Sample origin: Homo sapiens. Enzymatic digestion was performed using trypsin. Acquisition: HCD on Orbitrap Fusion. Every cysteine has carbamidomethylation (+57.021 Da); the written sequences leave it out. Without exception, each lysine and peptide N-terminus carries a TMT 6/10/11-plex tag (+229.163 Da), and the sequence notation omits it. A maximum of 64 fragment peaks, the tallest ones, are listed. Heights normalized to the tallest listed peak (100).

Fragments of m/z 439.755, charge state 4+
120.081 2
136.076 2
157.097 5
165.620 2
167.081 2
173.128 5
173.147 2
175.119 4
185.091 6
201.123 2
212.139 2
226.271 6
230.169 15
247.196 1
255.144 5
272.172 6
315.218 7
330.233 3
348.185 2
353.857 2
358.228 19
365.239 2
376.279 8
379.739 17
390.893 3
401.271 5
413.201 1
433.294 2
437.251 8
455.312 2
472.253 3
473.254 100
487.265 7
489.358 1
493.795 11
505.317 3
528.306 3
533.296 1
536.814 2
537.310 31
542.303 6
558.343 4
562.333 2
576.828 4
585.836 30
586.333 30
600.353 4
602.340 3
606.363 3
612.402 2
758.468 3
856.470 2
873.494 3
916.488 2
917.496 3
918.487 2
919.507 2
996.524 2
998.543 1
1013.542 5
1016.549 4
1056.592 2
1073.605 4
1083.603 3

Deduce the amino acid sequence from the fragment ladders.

Precursor neutral mass is 1754.991 Da (m/z 439.755, charge state 4+).

y ladder, starting at 19.018 for water plus a proton, read from the C-terminus:
y1 175.119: +156.101 = R
y2 272.172: +97.053 = P
y4 758.468: +486.296 = a mass that would fit E + K(+229.16)
y5 873.494: +115.026 = D
y7 1073.605: +200.111 = a mass that would fit L/I + S, or T + V
From the last y ion up to MH+: 682.39 = residues left unassigned

Take a proton (1.007) as the start and read the b series from the N-terminus:
b1 358.228: +357.221 = Q with the terminal +229.16
b2 473.254: +115.026 = D
b3 586.333: +113.079 = L/I
b(n) 998.543: +412.210 = residues left unassigned

Between the cleavages of b 586.333 and y 1073.605, by the precursor mass: 97.07 = P

Putting the steps together: QDLP[200.111]D[486.296]PR. This is not a full sequence. L stands for leucine or isoleucine, which have the same mass.

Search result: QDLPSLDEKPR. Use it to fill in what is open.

200.111: SL, 200.116 by calculation
486.296: EK(+229.16), 486.300 by calculation
Total: 1754.993 Da calculated, 1754.991 Da from the precursor.

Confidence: high, 99%
Ions assigned:
b(2) 473.254
y(7)++ 537.310
b(3) 586.333
y(8)++ 585.836
b(1) 358.228
y(4)++ 379.739
tag ion 230.169
y(6)++ 493.795
y(5)++ 437.251
y(3)++ 315.218
y(2) 272.172
internal PS 185.091
y(2)-NH3 255.144
internal PS-CO 157.097
internal SL-CO 173.128
y(7) 1073.605
y(1) 175.119
y(8)-H2O++ 576.828
a(3) 558.343
a(1) 330.233
y(8)+++ 390.893
y(5) 873.494
y(4) 758.468
y(7)-H2O++ 528.306
internal PS-H2O 167.081
y(5)-NH3 856.470
internal SL 201.123
y(7)-NH3 1056.592
y(3)-NH3 612.402
b(7) 998.543
internal DLPS 413.201